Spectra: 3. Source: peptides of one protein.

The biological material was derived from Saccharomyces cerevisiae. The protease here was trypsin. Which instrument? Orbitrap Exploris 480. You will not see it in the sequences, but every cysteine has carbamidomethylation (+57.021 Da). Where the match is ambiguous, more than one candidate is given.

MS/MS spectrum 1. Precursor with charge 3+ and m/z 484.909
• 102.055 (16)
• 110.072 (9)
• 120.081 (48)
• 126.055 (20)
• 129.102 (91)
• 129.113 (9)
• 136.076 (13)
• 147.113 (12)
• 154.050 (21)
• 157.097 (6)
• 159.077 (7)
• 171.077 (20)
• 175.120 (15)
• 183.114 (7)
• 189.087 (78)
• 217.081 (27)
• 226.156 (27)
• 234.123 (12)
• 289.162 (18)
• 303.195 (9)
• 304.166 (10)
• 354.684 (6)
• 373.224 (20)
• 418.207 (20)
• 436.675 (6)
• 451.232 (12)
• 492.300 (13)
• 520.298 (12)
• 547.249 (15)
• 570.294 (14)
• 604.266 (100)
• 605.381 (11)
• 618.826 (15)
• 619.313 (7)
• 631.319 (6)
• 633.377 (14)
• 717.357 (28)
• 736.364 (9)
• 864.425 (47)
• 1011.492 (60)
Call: SEPKFFLGEENR
Confidence: 0.99
Not ruled out: -
Ion assignments: 102.055 = E immonium | 120.081 = F immonium | 129.113 = R immonium | 175.120 = y1 | 189.087 = a2 | 217.081 = b2 | 226.156 = int PK | 289.162 = y2 | 373.224 = int PKF | 418.207 = y3 | 547.249 = y4 | 570.294 = y9(2+) | 604.266 = y5 | 618.826 = y10(2+) | 633.377 = int PKFFL | 717.357 = y6 | 736.364 = b6 | 864.425 = y7 | 1011.492 = y8

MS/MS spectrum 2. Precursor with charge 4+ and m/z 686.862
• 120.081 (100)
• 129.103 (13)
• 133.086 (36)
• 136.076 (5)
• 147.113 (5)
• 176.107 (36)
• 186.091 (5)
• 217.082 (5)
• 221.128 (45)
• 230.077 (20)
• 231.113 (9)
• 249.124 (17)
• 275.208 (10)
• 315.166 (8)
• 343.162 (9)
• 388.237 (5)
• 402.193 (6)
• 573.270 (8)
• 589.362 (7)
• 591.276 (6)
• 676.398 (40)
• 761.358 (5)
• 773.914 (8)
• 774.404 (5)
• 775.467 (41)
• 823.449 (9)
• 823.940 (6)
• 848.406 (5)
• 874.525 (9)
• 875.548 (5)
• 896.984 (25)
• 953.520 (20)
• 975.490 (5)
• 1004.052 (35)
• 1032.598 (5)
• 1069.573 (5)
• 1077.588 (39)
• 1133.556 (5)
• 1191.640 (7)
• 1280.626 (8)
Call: FTDGGLFTLFVRDQDSAVVSSNIKK
Confidence: 0.99
Not ruled out: -
Ion assignments: 120.081 = F immonium | 129.103 = y1-H2O | 147.113 = y1 | 217.082 = int TD | 221.128 = a2 | 230.077 = int DGG | 231.113 = b2-H2O | 249.124 = b2 | 275.208 = y2 | 315.166 = int SNI | 343.162 = int DGGL | 388.237 = y7(2+) | 573.270 = b6-H2O | 589.362 = y5 | 591.276 = b6 | 676.398 = y6 | 773.914 = y14(2+) | 775.467 = y7 | 823.449 = y15(2+) | 848.406 = b15-NH3(2+) | 874.525 = y8 | 896.984 = y16(2+) | 953.520 = y17(2+) | 1004.052 = y18(2+) | 1032.598 = y10 | 1077.588 = y19(2+)

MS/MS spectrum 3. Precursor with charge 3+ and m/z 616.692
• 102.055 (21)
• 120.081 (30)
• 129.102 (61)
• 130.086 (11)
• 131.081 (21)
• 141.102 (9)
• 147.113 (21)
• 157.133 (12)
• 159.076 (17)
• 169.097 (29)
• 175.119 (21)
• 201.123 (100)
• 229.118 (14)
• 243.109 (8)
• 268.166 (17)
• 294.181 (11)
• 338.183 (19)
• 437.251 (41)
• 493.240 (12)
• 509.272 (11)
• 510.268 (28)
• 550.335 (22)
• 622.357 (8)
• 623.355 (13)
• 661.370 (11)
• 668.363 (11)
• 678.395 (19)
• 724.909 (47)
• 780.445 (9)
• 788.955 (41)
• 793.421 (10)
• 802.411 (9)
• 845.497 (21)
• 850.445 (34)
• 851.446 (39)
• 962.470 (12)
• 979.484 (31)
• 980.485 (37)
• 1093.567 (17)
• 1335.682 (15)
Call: SALKLVRESELLGGTFK
Confidence: 0.99
Not ruled out: -
Ion assignments: 102.055 = E immonium | 120.081 = F immonium | 129.102 = y1-H2O | 130.086 = y1-NH3 | 131.081 = a2 | 147.113 = y1 | 159.076 = b2 | 294.181 = y2 | 509.272 = y5 | 622.357 = y6 | 668.363 = y12(2+) | 724.909 = y13(2+) | 780.445 = y14-NH3(2+) | 788.955 = y14(2+) | 845.497 = y15(2+)

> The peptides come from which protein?
Cytochrome b-c1 complex subunit 2, mitochondrial (QCR2, P07257).

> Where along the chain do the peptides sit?
SALKLVRESELLGGTFK (63-79), SEPKFFLGEENR (219-230), FTDGGLFTLFVRDQDSAVVSSNIKK (279-303).

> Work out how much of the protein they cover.
15%, that is 54 of 368 residues.